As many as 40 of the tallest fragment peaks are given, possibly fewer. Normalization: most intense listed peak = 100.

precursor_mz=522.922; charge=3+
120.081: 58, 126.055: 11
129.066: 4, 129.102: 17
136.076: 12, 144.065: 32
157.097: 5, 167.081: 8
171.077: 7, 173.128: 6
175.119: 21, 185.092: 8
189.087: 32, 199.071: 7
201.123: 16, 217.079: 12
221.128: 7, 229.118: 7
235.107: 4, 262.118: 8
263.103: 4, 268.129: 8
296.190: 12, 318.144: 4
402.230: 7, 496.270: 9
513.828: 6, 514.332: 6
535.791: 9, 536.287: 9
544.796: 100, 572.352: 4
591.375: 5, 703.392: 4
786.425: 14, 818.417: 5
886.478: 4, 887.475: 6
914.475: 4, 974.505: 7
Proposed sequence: DTFDPSTPDRLFR
Est. probability: 99%
PTMs: none | Formula: C69H103N19O23 | Theoretical neutral mass: 1565.7474 Da | Intensity explained: 66% | Backbone bonds with an ion: 6 of 12 | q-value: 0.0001 | Observed mass: 1565.744 Da | Order not fixed by the main ion series: D1-T2, F3-D4, S6-T7, P8-D9, R10-F12
Fragment annotation: imm(F) 120.081; PS-CO internal 157.097; PS-H2O internal 167.081; y(1) 175.119; PS internal 185.092; a(2) 189.087; b(2)-H2O 199.071; b(2) 217.079; FD-CO internal 235.107; FD internal 263.103; y(4)++ 296.190; y(6)++ 402.230; y(8)++ 496.270; y(9)-H2O++ 535.791; y(9)-NH3++ 536.287; y(9)++ 544.796; y(4) 591.375; y(6)-NH3 786.425; y(7)-NH3 887.475; y(8)-NH3 974.505

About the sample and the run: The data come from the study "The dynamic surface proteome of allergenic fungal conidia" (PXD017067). The sample: organism: Alternaria alternata; material: resting conidia. Proteins were digested with trypsin. Data acquired on Q Exactive.